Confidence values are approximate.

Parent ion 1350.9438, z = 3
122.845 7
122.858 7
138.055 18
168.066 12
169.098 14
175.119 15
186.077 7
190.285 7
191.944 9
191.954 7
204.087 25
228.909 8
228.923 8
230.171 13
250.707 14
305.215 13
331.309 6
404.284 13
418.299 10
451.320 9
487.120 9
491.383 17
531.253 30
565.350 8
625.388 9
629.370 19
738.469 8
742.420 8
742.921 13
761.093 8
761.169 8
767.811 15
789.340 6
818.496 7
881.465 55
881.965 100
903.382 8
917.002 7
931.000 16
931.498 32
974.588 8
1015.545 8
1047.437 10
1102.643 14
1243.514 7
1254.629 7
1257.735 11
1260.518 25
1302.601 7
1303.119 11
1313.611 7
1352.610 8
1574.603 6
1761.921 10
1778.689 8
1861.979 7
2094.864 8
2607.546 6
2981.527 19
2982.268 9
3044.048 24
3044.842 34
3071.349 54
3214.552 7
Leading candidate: (tmtpro)-VK(tmtpro)YEEPEYDVPAFGFDS(ph)EPEMNEEPSGDR (confidence 90%)
PTMs: a TMTpro tag on the N-terminus, a TMTpro tag on K2 and phosphorylation on S17; Calculated monoisotopic mass: 4049.8051 Da; Cleavages seen: 10 of 28; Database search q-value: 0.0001; Protein: SH3 and PX domain-containing protein 2A (Sh3pxd2a, O89032); Residues: 550-578; Protein's organism: Mus musculus; Measured neutral mass: 4049.810 Da
Annotated peaks:
122.845 7 ?
122.858 7 ?
138.055 18 ?
168.066 12 ?
169.098 14 ?
175.119 15 y1+
186.077 7 ?
190.285 7 ?
191.944 9 ?
191.954 7 ?
204.087 25 ?
228.909 8 ?
228.923 8 ?
230.171 13 ?
250.707 14 ?
305.215 13 whole tag
331.309 6 ?
404.284 13 b1+
418.299 10 ?
451.320 9 ?
487.120 9 internal GFDS(ph)
491.383 17 ?
531.253 30 y5+
565.350 8 ?
625.388 9 ?
629.370 19 b5++
738.469 8 ?
742.420 8 b7++
742.921 13 b7++ isotope
761.093 8 ?
761.169 8 ?
767.811 15 ?
789.340 6 y7+
818.496 7 ?
881.465 55 b9++
881.965 100 b9++ isotope
903.382 8 y8+
917.002 7 ?
931.000 16 b10++
931.498 32 b10++ isotope
974.588 8 ?
1015.545 8 ?
1047.437 10 ?
1102.643 14 ?
1243.514 7 ?
1254.629 7 ?
1257.735 11 b5+
1260.518 25 y11+
1302.601 7 ?
1303.119 11 ?
1313.611 7 ?
1352.610 8 ?
1574.603 6 ?
1761.921 10 b9+
1778.689 8 ?
1861.979 7 ?
2094.864 8 ?
2607.546 6 ?
2981.527 19 ?
2982.268 9 ?
3044.048 24 ?
3044.842 34 ?
3071.349 54 ?
3214.552 7 ?

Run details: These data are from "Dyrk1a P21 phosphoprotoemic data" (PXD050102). Species of origin: Mus musculus. Conditions of this sample: material: whole brain; time: postnatal day 21; extract: phosphopeptide immunoaffinity enrichment. Proteins were subjected to digestion with trypsin. Run on Orbitrap Fusion, fragmented with HCD.